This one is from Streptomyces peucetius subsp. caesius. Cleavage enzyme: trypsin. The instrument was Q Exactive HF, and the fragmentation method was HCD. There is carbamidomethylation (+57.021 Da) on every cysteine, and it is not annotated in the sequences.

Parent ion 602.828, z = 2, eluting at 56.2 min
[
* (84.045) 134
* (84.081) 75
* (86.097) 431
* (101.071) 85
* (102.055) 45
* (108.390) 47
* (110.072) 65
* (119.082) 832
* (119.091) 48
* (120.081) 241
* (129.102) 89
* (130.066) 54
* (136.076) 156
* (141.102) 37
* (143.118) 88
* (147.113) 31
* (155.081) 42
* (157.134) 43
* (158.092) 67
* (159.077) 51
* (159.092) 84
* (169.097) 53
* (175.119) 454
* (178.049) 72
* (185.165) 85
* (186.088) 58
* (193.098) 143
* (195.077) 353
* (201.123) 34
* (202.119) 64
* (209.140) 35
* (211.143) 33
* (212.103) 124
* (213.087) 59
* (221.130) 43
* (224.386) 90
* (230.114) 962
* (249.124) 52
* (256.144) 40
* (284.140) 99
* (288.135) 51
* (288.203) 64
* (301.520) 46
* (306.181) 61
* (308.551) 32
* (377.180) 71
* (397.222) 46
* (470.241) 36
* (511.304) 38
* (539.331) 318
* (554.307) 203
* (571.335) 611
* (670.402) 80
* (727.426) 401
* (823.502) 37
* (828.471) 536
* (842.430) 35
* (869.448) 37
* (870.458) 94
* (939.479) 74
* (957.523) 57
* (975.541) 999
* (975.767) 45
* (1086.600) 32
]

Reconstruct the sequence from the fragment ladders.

The 2+ precursor at m/z 602.828 corresponds to a neutral mass of 1203.641 Da.

Start at 19.018 (water plus a proton) and follow the y series from the C-terminus:
y1 175.119: +156.101 = R
y2 288.203: +113.084 = L/I
y4 571.335: +283.132 = a gap that fits P + W (order open)
y5 670.402: +99.067 = V
y6 727.426: +57.024 = G
y7 828.471: +101.045 = T
y8 975.541: +147.070 = F
Step from the final y ion to the whole peptide (MH+): 229.11 = a gap that fits Q + T (order open)

b ions: N-terminus first, starting mass one proton (1.007):
b2 230.114: +229.107 = a gap that fits Q + T (order open)
b3 377.180: +147.066 = F

Together the steps give (229.107 Da)FTGV(283.132 Da)LR, with each open stretch written as its mass. Each L may be isoleucine.

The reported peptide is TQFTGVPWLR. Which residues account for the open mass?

TQ weighs 229.106, for the gap of 229.107.
PW weighs 283.132, for the gap of 283.132.
Peptide mass: 1203.640 Da (calculated).

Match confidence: 99%
Fragment annotation: [(84.05, "imm Q-NH3"), (86.10, "imm L/I"), (101.07, "imm Q"), (120.08, "imm F"), (158.09, "y1-NH3"), (159.08, "int(TG)"), (159.09, "imm W"), (175.12, "y1"), (202.12, "a2"), (212.10, "b2-H2O"), (213.09, "b2-NH3"), (221.13, "int(FT-CO)"), (230.11, "b2"), (249.12, "int(FT)"), (256.14, "int(PW-CO)"), (284.14, "int(PW)"), (288.20, "y2"), (377.18, "b3"), (397.22, "int(PWL)"), (554.31, "y4-NH3"), (571.34, "y4"), (670.40, "y5"), (727.43, "y6"), (828.47, "y7"), (957.52, "y8-H2O"), (975.54, "y8")]